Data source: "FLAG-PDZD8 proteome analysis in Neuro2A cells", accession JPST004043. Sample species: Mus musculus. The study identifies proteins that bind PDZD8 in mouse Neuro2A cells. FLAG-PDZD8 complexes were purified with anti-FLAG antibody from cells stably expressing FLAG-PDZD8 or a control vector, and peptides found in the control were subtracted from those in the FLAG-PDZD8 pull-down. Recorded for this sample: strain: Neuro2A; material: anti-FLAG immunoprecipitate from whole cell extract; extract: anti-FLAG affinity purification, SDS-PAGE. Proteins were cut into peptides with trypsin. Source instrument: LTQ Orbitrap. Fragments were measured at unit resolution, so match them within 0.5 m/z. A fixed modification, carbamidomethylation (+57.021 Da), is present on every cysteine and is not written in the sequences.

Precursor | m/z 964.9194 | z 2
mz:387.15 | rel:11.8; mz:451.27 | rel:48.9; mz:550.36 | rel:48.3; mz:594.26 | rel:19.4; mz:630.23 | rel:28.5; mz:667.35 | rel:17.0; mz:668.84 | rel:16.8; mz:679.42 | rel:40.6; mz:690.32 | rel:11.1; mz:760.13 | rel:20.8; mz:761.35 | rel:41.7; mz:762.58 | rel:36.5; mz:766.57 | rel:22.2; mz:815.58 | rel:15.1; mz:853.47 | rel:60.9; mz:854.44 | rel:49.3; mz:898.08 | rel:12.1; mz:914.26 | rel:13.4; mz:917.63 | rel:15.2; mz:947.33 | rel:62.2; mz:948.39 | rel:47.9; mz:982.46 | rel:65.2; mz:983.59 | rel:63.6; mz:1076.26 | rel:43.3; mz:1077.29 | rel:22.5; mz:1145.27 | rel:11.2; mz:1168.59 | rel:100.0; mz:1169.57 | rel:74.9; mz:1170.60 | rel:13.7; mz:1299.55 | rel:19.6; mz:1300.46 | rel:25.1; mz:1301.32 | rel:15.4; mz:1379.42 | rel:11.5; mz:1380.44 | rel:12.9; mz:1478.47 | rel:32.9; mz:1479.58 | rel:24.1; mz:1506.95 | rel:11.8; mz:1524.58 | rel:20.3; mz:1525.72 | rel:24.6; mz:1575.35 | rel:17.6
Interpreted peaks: 451.27 y3 +LYR | 550.36 y4 +V | 679.42 y5 +E | 766.57 y6 +S | 853.47 y7 +S | 982.46 y8 +E | 1168.59 y9 +W | 1299.55 y10 +M | 1524.58 y12 +PQ | 630.23 b6 | 761.35 b7 +M | 947.33 b8 +W | 1076.26 b9 +E | 1379.42 b12 +SSE | 1478.47 b13 +V | 387.15 b4-18 | 948.39 b8 isotope | 1077.29 b9 isotope | 1169.57 y9 isotope | 1479.58 b13 isotope
Best match: SSDDPQMWESSEVLYR (0.99)
Modified residues: none
Molecular formula: C82H121N21O31S
Species: Mus musculus
Order not fixed by the main ion series: S1-D4, P5-Q6, L14-R16